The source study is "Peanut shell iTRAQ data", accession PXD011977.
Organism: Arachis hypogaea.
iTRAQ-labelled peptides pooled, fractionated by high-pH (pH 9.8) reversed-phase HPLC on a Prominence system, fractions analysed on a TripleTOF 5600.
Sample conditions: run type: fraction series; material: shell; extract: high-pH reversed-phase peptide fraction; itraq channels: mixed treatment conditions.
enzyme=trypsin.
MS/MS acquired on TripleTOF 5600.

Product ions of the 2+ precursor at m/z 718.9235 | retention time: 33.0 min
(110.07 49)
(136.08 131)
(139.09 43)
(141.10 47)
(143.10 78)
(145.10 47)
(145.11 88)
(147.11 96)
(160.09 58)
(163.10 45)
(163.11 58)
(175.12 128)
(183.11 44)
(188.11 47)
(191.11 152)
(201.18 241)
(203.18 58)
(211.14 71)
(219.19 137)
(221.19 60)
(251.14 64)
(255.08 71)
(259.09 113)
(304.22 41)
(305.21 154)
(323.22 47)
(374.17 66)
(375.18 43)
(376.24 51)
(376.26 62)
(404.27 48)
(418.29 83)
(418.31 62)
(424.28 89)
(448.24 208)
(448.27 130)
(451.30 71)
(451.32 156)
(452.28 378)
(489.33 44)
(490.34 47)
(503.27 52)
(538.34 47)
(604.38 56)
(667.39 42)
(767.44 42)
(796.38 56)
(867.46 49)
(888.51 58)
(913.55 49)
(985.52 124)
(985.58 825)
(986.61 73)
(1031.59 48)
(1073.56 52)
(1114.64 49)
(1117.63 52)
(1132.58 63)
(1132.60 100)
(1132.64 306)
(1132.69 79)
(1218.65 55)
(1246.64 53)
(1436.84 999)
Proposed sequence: [+304.2054]-FPLVLDSSVR
ID confidence: 0.90
Elemental formula: C59[13C]7H109N16[15N]O18; Explained intensity: 40%; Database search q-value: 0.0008; Taxon: Arachis hypogaea; Precursor neutral mass: 1435.832 Da; Order not shown by the fragments: L3-D6, S7-V9
Annotated peaks:
(110.07 49) none
(136.08 131) none
(139.09 43) none
(141.10 47) none
(143.10 78) none
(145.10 47) none
(145.11 88) none
(147.11 96) none
(160.09 58) none
(163.10 45) none
(163.11 58) none
(175.12 128) y1
(183.11 44) none
(188.11 47) none
(191.11 152) none
(201.18 241) none
(203.18 58) none
(211.14 71) none
(219.19 137) none
(221.19 60) none
(251.14 64) none
(255.08 71) none
(259.09 113) none
(304.22 41) none
(305.21 154) cleaved tag
(323.22 47) none
(374.17 66) none
(375.18 43) none
(376.24 51) none
(376.26 62) none
(404.27 48) none
(418.29 83) none
(418.31 62) none
(424.28 89) a1
(448.24 208) y4
(448.27 130) none
(451.30 71) none
(451.32 156) none
(452.28 378) b1
(489.33 44) none
(490.34 47) none
(503.27 52) none
(538.34 47) none
(604.38 56) none
(667.39 42) none
(767.44 42) none
(796.38 56) none
(867.46 49) none
(888.51 58) y8
(913.55 49) none
(985.52 124) none
(985.58 825) y9
(986.61 73) none
(1031.59 48) none
(1073.56 52) none
(1114.64 49) none
(1117.63 52) none
(1132.58 63) none
(1132.60 100) none
(1132.64 306) none
(1132.69 79) none
(1218.65 55) none
(1246.64 53) none
(1436.84 999) precursor